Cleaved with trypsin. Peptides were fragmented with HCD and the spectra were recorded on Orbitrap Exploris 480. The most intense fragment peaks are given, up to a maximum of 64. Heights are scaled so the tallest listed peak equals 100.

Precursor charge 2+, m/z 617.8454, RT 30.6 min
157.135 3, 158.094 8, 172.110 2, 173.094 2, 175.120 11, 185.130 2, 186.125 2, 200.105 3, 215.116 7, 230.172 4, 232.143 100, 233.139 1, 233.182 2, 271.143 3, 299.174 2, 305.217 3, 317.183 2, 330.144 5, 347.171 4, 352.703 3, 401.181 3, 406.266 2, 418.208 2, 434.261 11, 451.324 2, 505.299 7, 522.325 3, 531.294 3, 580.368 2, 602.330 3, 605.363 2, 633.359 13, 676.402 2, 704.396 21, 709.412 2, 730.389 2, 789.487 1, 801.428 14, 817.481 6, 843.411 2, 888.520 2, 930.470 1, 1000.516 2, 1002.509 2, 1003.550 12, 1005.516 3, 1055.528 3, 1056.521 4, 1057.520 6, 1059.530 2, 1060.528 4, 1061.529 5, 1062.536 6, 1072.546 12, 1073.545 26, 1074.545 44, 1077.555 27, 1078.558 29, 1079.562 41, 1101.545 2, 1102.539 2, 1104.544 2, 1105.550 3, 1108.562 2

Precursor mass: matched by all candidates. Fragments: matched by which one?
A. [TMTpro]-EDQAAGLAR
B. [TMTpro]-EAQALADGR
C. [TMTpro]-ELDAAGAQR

B, namely [TMTpro]-EAQALADGR. b and y ion matches: 3 for A, 15 for B and 3 for C.

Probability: 0.99
Fragment annotation:
mz,ion
157.135,int(AL-28)
158.094,y1-17
172.110,int(AQ-28)
175.120,y1
185.130,int(AL)
200.105,int(AQ)
215.116,y2-17
232.143,y2
271.143,int(AQA)
305.217,intact tag
330.144,y3-17
347.171,y3
401.181,y4-17
406.266,a1
418.208,y4
434.261,b1
505.299,b2
531.294,y5
602.330,y6
605.363,a3
633.359,b3
676.402,a4
704.396,b4
730.389,y7
789.487,a5
801.428,y8
817.481,b5
888.520,b6
1003.550,b7